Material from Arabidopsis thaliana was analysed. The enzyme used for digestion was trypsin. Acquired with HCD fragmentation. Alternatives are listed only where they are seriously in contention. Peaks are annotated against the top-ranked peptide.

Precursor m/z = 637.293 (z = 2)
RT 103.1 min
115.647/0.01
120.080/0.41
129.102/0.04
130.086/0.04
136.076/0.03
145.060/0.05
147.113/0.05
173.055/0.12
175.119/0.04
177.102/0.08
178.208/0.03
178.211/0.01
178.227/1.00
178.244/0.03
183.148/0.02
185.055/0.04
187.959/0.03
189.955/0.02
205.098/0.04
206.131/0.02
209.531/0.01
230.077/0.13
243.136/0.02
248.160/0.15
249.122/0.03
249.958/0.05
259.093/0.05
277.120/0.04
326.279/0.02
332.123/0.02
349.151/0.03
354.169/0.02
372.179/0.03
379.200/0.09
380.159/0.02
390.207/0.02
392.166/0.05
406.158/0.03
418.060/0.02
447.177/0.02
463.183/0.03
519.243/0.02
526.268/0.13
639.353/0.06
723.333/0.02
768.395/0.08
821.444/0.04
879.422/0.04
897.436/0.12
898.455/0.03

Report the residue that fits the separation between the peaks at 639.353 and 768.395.
Observed 129.042, residue mass 129.043, matched to glutamate (E).

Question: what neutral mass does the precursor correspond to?
Result 1272.571 Da; calc: (m/z − 1.00728) × 2.

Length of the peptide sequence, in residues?
Its length is 11 residues.

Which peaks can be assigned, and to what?
  120.08 Imm-F
  129.10 y1-H2O
  130.09 y1-NH3
  145.06 a2
  147.11 y1
  173.06 b2
  177.10 int. GF-CO
  205.10 int. GF
  230.08 b3
  243.14 int. EI
  248.16 y2
  249.12 int. FE-CO
  259.09 int. EE
  277.12 int. FE
  379.20 y3
  406.16 int. FEE
  463.18 int. GFEE
  519.24 int. FEEI
  526.27 y4
  639.35 y5
  768.40 y6
  879.42 y7-H2O
  897.44 y7

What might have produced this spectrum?
1. DGGFEEIFMTK, probability 99%

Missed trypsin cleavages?
It has none.

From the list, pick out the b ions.
b2 and b3.